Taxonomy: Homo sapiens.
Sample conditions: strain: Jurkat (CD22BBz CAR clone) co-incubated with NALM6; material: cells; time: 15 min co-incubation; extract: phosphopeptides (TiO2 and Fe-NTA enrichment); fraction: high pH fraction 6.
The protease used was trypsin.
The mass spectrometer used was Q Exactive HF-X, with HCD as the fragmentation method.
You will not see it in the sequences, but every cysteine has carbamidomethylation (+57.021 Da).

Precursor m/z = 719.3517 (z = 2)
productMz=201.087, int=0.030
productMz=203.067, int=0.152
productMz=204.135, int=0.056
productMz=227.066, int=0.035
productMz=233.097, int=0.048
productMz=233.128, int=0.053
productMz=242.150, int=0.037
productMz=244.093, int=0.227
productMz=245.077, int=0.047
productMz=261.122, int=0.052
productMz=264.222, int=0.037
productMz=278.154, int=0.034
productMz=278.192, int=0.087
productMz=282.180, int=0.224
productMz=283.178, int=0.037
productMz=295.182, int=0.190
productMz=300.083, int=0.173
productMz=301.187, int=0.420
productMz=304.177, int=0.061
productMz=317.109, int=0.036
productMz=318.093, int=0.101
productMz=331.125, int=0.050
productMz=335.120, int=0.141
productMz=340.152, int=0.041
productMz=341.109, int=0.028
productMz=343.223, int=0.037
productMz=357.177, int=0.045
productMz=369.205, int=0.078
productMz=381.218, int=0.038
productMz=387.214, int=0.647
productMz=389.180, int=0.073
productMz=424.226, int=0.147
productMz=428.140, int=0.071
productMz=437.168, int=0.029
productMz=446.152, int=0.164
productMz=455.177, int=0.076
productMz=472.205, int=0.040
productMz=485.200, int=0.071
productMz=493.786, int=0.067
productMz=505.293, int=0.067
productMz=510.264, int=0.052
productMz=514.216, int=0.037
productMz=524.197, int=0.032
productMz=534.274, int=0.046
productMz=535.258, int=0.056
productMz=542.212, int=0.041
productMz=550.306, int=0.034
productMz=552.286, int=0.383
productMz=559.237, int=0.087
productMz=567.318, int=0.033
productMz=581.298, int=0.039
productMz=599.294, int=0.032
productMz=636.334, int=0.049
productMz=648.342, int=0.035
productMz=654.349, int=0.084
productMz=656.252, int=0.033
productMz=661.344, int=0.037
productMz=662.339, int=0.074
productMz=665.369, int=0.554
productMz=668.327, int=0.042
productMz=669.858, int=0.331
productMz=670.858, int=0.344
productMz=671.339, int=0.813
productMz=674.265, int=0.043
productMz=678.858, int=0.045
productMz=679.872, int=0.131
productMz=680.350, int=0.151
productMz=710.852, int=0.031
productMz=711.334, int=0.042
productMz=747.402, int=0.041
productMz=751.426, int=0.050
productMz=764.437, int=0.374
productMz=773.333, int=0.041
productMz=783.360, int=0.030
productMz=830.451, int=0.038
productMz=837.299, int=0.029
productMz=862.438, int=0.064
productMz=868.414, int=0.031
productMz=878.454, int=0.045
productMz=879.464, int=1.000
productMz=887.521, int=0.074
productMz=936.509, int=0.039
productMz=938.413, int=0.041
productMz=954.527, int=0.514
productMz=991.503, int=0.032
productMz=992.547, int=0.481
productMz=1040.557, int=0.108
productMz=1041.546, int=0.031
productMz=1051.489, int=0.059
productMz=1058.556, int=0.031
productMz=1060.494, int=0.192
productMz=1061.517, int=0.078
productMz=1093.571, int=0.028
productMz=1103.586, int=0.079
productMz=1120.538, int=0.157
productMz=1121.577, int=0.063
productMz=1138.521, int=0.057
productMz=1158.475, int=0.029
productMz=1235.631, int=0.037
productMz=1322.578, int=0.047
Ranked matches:
* DSDQLDVIQENR[+6.0201] (confidence 99%)
Modifications: a heavy SILAC label on R12; Monoisotopic mass: 1436.6839 Da; Error: +3.5 ppm; Cleavages seen: 9 of 11; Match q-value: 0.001; Precursor neutral mass: 1436.689 Da; Stretches of unproven order: D1-S2, N11-R12
Annotated peaks: 879.464 y7 | 665.369 y5 | 992.547 y8 | 552.286 y4 | 764.437 y6 | 295.182 y2 | 300.083 b3-H2O | 446.152 b4 | 203.067 b2 | 424.226 y3 | 318.093 b3 | 559.237 b5 | 1103.586 y9-NH3 | 428.140 b4-H2O | 862.438 y7-NH3 | 535.258 y4-NH3 | 331.125 SDQ internal | 534.274 y4-H2O | 357.177 DQL internal | 674.265 b6 | 542.212 b5-NH3 | 773.333 b7 | 472.205 DQLD internal | 1235.631 y10 | 648.342 y5-NH3 | 278.154 y2-NH3 | 656.252 b6-H2O | 868.414 b8-H2O